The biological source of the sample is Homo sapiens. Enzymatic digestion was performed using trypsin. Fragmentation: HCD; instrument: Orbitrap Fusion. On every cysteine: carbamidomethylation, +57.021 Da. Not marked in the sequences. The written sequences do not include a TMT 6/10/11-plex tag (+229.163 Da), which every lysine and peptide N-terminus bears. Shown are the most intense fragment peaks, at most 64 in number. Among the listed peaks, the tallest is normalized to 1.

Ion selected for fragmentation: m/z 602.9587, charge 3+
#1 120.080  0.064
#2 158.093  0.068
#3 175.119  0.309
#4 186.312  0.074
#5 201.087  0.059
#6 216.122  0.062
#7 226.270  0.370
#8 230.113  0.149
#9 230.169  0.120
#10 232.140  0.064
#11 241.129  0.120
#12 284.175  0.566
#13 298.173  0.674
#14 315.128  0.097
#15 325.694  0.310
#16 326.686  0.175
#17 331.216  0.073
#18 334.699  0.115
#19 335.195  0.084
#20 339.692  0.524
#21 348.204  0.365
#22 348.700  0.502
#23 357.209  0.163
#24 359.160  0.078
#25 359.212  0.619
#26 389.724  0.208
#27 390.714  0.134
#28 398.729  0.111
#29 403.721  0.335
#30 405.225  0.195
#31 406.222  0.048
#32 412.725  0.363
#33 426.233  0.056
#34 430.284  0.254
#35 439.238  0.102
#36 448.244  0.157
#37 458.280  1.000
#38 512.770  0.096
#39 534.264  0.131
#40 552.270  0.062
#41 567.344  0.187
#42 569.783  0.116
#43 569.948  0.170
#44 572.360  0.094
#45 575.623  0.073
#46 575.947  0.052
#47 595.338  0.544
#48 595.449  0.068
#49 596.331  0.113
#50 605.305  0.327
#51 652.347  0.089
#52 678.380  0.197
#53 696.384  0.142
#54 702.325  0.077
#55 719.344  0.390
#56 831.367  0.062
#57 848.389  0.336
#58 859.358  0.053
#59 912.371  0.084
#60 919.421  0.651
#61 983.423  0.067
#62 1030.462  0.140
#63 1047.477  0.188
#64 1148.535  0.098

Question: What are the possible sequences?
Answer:
  EVHTQAENAEFM[Oxidation]R: firm, 99%

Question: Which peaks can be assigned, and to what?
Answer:
y1	175.119
y8	983.423
b1	359.212
b2	458.280
b3	595.338
b3 2+	298.173
b4	696.384
b4 2+	348.700
b5 2+	412.725
b6 2+	448.244
b7 2+	512.770
b8 2+	569.783
b9 2+	605.305
y1-NH3	158.093
y3-CH4SO	405.225
y4-CH4SO	534.264
y6-CH4SO	719.344
y7-CH4SO	848.389
y8-CH4SO	919.421
y9-CH4SO	1047.477
y10-CH4SO	1148.535
b4-H2O	678.380
b4-H2O 2+	339.692
b5-H2O 2+	403.721
b6-H2O 2+	439.238
a1	331.216
a2	430.284
a3	567.344
int(AE)	201.087
int(TQ)	230.113
int(AEN)	315.128
immonium F	120.080
intact tag	230.169

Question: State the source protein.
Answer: Heme oxygenase 1 (HMOX1, P09601), residues 23 to 35.